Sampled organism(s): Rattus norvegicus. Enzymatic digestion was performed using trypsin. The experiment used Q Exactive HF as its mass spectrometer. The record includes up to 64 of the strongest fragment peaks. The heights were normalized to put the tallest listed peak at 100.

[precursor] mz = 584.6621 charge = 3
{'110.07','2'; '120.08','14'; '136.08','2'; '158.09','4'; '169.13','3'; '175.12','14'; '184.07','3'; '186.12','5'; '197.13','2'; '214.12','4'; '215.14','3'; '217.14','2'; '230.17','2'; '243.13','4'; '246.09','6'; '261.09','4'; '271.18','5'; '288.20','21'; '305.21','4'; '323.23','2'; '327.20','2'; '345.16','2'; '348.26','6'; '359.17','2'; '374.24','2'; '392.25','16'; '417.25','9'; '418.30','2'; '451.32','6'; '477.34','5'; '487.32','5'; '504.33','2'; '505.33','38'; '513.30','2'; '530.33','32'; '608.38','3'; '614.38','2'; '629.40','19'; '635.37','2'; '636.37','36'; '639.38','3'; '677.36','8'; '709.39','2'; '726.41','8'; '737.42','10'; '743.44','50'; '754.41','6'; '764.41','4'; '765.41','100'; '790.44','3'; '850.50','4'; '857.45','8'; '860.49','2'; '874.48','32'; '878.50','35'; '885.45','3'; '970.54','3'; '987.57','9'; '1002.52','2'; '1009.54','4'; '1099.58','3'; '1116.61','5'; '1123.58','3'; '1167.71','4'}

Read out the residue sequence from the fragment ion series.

The 3+ precursor at m/z 584.6621 corresponds to a neutral mass of 1750.964 Da.

y ions: C-terminus first, starting mass water plus a proton (19.018):
y1 175.12: +156.10 = R
y2 288.20: +113.08 = L/I
y3 417.25: +129.05 = E
y4 530.33: +113.08 = L/I
y5 629.40: +99.07 = V
y6 743.44: +114.04 = N
y7 874.48: +131.04 = M
y8 987.57: +113.09 = L/I
y9 1116.61: +129.04 = E
MH+ - last y ion: 635.36 = an unread stretch

b series | from N-terminus | start H+ (1.007):
b1 392.25: +391.24 = S with the terminal +304.21
b2 505.33: +113.08 = L/I
b3 636.37: +131.04 = M
b4 765.41: +129.04 = E
b5 878.50: +113.09 = L/I
b6 1009.54: +131.04 = M
b7 1123.58: +114.04 = N

Sequence matched: [+304.2071]-SIMELMNVLELR (theoretical mass 1750.965 Da). Note that the steps do not separate L from I.

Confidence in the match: 99%
Fragment assignments: {"175.12": "y1", "288.20": "y2", "417.25": "y3", "530.33": "y4", "629.40": "y5", "743.44": "y6", "874.48": "y7", "987.57": "y8", "1116.61": "y9", "392.25": "b1", "505.33": "b2", "636.37": "b3", "765.41": "b4", "878.50": "b5", "1009.54": "b6", "1123.58": "b7", "158.09": "y1-NH3", "271.18": "y2-NH3", "513.30": "y4-NH3", "726.41": "y6-NH3", "857.45": "y7-NH3", "970.54": "y8-NH3", "1099.58": "y9-NH3", "487.32": "b2-H2O", "860.49": "b5-H2O", "477.34": "a2", "608.38": "a3", "737.42": "a4", "850.50": "a5", "186.12": "internal NV-CO", "214.12": "internal NV", "215.14": "internal EL-CO", "243.13": "internal EL", "246.09": "internal MN", "261.09": "internal ME", "327.20": "internal NVL", "345.16": "internal MNV", "359.17": "internal LMN", "305.21": "whole tag"}